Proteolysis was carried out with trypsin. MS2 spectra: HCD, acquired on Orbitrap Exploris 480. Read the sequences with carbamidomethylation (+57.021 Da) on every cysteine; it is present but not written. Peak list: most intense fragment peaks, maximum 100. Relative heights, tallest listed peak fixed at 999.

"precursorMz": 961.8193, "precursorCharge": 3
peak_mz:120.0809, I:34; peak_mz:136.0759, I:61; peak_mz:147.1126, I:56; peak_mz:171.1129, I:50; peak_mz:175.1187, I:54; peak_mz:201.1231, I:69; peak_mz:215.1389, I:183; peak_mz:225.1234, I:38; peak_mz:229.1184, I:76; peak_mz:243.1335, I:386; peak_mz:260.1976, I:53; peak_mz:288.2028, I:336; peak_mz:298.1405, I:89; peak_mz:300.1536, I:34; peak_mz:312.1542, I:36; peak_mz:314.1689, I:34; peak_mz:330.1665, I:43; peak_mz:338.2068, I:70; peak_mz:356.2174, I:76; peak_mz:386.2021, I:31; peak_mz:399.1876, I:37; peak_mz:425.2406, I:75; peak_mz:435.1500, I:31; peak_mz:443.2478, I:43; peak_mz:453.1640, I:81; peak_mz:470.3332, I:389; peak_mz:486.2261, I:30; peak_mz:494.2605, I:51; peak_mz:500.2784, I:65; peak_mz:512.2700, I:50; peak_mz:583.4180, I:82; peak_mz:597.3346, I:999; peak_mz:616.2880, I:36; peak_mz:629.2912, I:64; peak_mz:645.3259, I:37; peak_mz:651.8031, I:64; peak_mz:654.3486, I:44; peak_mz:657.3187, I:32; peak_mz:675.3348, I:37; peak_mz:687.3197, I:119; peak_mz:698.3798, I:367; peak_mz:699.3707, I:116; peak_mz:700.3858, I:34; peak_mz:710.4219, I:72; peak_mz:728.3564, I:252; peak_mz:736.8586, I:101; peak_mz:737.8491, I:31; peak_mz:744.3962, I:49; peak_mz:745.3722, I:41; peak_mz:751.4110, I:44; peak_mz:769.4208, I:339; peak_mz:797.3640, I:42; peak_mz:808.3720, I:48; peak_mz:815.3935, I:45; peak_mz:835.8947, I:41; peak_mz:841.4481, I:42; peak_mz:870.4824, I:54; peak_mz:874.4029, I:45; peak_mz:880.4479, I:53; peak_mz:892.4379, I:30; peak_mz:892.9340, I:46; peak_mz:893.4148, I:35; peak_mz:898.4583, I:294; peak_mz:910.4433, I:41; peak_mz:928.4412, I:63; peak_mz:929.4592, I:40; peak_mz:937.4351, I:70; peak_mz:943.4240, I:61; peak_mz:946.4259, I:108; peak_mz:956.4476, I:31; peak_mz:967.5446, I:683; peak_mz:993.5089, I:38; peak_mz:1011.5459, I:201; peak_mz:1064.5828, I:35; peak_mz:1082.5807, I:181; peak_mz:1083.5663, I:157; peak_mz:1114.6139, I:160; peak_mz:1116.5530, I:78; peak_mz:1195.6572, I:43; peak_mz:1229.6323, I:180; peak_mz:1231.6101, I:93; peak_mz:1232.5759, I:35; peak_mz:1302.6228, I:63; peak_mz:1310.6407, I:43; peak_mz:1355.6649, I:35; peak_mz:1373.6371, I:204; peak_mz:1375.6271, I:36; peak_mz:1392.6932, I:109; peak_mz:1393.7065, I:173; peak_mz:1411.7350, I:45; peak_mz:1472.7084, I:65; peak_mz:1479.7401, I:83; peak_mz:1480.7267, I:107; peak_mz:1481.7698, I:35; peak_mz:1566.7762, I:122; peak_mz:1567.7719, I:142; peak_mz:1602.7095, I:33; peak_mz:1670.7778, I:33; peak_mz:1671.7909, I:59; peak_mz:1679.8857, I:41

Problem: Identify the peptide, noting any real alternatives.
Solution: LGSQDQVSMGLDAAVESLALEATPPDIR
Estimated confidence: 99%

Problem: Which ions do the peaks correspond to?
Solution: y1 175.1187; y2 288.2028; y4 500.2784; y5 597.3346; y6 698.3798; y7 769.4208; y8 898.4583; y9 1011.5459; y10 1082.5807; y11 1195.6572; y13 1411.7350; b2 171.1129; b4 386.2021; b6 629.2912; b7 728.3564; b8 815.3935; b9 946.4259; b11 1116.5530; b14 1373.6371; b15 1472.7084; y7-H2O 751.4110; y8-H2O 880.4479; y10-H2O 1064.5828; y13-H2O 1393.7065; b8-H2O 797.3640; b17-H2O 1670.7778; internal SL 201.1231; internal LD 229.1184; internal LDA 300.1536; internal ESL-H2O 312.1542; internal ALE 314.1689; internal ESL 330.1665; internal EATP 399.1876; b17-H2O M+1 1671.7909
Probably co-isolated: ELLSSYDFPGDDIPIIK [z=2] - y1 147.1126; b2 243.1335; y2 260.1976; b3 356.2174; b4 443.2478; y4 470.3332; y5 583.4180; b7 808.3720; y9 967.5446; y10 1114.6139; y11 1229.6323; y13 1479.7401; y14 1566.7762